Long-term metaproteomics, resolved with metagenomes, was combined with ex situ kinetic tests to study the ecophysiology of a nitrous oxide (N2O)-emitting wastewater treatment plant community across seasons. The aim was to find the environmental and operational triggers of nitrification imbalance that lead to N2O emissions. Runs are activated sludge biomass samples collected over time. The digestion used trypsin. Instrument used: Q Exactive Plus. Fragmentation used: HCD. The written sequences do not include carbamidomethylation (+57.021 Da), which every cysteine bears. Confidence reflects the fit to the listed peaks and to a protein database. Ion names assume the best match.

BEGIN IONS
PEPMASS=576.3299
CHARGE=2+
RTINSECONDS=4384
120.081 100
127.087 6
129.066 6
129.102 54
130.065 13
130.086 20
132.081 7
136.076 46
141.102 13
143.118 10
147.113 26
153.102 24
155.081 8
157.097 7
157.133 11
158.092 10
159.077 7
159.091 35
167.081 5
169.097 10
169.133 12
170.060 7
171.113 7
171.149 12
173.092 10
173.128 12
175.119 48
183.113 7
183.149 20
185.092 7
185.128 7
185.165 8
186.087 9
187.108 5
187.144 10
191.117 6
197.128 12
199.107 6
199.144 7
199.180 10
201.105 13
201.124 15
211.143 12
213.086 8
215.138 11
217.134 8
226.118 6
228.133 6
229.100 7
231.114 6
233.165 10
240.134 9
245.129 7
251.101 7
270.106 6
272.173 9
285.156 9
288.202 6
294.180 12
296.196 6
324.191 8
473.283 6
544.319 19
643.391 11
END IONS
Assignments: y(1) = 175.119, y(2) = 288.202, y(4) = 473.283, y(5) = 544.319, y(6) = 643.391, b(3) = 324.191, y(1)-NH3 = 158.092, a(2) = 197.128, a(3) = 296.196
Assignment: [-17.0265]-QLVGQVAANIR (prob. 0.90)
Share of listed intensity explained: 15%